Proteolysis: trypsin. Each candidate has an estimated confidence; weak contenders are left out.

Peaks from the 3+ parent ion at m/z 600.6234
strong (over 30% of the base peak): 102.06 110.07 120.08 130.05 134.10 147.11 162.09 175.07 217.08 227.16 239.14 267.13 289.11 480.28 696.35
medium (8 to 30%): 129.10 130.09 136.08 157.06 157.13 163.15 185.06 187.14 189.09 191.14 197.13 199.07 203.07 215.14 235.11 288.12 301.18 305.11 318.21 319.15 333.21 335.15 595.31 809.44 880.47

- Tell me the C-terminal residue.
  Lysine, i.e. K.

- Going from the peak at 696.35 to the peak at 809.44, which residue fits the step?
  Delta = 113.09; match: leucine or isoleucine (L/I) (residue mass 113.08).

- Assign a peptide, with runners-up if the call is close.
  DSSEATLSEALTDFSVK, almost certain, 99%

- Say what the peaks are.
  102.06 E immonium | 120.08 F immonium | 129.10 y1-H2O | 130.09 y1-NH3 | 147.11 y1 | 175.07 a2 | 185.06 b2-H2O | 203.07 b2 | 288.12 internal SEA | 333.21 y3 | 480.28 y4 | 595.31 y5 | 696.35 y6 | 809.44 y7 | 880.47 y8

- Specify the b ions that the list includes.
  b2.

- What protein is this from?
  Plasma protease C1 inhibitor (Serping1, Q6P734), residues 141 to 157.